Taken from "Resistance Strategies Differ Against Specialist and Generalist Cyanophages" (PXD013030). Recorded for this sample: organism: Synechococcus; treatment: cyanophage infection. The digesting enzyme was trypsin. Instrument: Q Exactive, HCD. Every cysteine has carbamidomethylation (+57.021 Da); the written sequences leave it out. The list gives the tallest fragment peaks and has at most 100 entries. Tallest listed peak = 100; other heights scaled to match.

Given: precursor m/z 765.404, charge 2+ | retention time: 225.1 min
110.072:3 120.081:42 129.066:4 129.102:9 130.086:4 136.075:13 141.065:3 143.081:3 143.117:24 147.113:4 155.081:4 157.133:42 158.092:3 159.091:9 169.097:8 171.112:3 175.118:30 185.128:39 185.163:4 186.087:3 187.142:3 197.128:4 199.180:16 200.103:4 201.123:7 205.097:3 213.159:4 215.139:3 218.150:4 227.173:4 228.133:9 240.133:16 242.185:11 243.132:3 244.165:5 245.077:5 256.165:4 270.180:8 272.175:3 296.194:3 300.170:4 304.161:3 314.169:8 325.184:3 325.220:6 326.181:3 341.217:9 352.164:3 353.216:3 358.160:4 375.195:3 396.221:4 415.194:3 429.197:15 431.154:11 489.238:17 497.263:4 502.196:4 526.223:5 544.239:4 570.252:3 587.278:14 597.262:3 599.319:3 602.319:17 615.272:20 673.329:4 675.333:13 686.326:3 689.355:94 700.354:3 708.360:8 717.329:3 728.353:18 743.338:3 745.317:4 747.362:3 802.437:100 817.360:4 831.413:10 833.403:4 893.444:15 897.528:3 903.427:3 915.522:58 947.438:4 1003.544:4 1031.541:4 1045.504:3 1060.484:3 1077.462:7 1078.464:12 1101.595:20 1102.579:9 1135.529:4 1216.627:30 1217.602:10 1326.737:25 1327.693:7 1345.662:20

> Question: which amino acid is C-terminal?
It is arginine (R).

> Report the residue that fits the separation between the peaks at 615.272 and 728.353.
Gap 113.081: leucine or isoleucine (L/I), residue mass 113.084.

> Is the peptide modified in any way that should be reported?
No, nothing to report.

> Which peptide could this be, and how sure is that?
ALEDWLISLNAER (very strong)

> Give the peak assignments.
- 157.13: a(2)
- 158.09: y(1)-NH3
- 159.09: imm W
- 175.12: y(1)
- 185.13: b(2)
- 186.09: int NA
- 199.18: int LI-CO
- 201.12: int IS
- 215.14: int LE-CO
- 227.17: int LI
- 228.13: int LN
- 243.13: int LE
- 245.08: int ED
- 272.18: int WL-CO
- 300.17: int WL
- 304.16: y(2)
- 314.17: b(3)
- 358.16: int LED
- 375.20: y(3)
- 415.19: int DWL
- 429.20: b(4)
- 431.15: int EDW
- 489.24: y(4)
- 544.24: int LEDW
- 587.28: a(5)
- 597.26: b(5)-H2O
- 602.32: y(5)
- 615.27: b(5)
- 673.33: y(11)++
- 689.36: y(6)
- 728.35: b(6)
- 802.44: y(7)
- 915.52: y(8)
- 1101.60: y(9)
- 1216.63: y(10)
- 1345.66: y(11)

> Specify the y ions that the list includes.
y1, y2, y3, y4, y5, y6, y7, y8, y9, y10 and y11.

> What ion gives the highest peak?
The peak at m/z 802.437 comes from y(7), that is, the last 7 residues (ISLNAER), charge 1+.

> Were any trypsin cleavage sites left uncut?
No, none.

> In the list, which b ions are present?
b2, b3, b4, b5 and b6.